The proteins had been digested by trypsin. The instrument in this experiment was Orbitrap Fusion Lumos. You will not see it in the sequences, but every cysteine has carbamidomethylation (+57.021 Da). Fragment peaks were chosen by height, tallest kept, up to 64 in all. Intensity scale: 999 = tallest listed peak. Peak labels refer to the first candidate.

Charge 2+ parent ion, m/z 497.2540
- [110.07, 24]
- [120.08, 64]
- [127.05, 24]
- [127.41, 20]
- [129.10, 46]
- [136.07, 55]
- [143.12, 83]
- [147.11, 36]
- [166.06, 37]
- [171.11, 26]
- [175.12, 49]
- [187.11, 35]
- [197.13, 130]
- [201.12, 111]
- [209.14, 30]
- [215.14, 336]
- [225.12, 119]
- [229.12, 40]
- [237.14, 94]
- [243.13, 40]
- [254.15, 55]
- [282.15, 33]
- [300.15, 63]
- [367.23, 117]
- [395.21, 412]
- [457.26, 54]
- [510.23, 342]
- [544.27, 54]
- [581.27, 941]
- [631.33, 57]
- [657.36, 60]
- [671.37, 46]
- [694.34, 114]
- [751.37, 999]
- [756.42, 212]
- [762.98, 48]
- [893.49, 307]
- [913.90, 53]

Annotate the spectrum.
136.07 -> immonium Y; 143.12 -> int LG-CO; 171.11 -> int LG; 175.12 -> y1; 215.14 -> a2; 225.12 -> b2-H2O; 243.13 -> b2; 282.15 -> b3-H2O; 300.15 -> b3; 395.21 -> y3; 510.23 -> y4; 581.27 -> y5; 694.34 -> y6; 751.37 -> y7

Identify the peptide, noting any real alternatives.
ELGLADGYR
ID confidence: almost certain
Could also be: nothing close